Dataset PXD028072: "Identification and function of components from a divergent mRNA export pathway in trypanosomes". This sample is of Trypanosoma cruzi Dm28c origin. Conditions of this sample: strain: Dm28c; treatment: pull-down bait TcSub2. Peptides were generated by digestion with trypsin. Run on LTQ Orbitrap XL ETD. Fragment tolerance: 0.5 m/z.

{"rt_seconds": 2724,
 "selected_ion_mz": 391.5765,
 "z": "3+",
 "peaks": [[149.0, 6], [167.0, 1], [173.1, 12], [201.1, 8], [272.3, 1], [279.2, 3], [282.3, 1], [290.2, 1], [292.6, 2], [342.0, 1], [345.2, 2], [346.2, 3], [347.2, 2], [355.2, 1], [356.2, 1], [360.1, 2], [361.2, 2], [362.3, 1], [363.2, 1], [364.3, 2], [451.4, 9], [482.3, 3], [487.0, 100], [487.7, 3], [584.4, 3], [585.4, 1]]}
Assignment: TVAFAVPALKR, high
Modified residues: none
Molecular formula: C55H93N15O13
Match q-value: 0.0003
Measured neutral mass: 1171.708 Da
Order not shown by the fragments: T1-V2, F4-V6, P7-R11
Ion assignments: 487.0 [y9(2+)], 173.1 [a2], 451.4 [y8(2+)], 201.1 [b2], 584.4 [y5], 585.4 [y5 iso1]